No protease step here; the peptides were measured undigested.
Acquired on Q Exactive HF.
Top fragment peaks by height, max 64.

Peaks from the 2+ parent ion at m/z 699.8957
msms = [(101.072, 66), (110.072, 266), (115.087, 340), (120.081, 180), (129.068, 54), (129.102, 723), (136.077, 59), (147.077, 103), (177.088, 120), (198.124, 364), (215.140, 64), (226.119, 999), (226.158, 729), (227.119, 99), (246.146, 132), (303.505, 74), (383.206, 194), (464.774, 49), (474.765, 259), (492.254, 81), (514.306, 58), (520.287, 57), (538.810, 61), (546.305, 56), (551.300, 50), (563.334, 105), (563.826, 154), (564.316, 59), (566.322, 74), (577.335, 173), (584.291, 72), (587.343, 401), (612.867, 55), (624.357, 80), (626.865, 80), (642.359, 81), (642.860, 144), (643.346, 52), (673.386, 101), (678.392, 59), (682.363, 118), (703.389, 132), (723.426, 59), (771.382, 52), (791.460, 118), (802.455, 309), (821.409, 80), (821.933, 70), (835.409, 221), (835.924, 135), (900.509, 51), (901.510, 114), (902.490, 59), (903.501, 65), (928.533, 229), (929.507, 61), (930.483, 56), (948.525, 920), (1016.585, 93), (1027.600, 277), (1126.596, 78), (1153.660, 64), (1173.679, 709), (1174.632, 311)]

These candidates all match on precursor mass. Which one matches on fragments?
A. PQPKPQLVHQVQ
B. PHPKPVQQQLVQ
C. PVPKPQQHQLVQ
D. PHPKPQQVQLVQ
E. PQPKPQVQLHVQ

E, PQPKPQVQLHVQ.

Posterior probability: 0.99
What each peak is: immonium Q at 101.072; immonium H at 110.072; y1-18 at 129.068; y1 at 147.077; a2 at 198.124; b2 at 226.119; internal-PK at 226.158; y2 at 246.146; y3 at 383.206; y8^2 at 474.765; y9^2 at 538.810; b10^2 at 577.335; y10^2 at 587.343; y5 at 624.357; b11^2 at 626.865; y11-17^2 at 642.860; internal-PKPQVQ at 678.392; internal-PQVQLH at 703.389; y6 at 723.426; b8 at 903.501; y8 at 948.525; b9 at 1016.585; b10 at 1153.660; y10 at 1173.679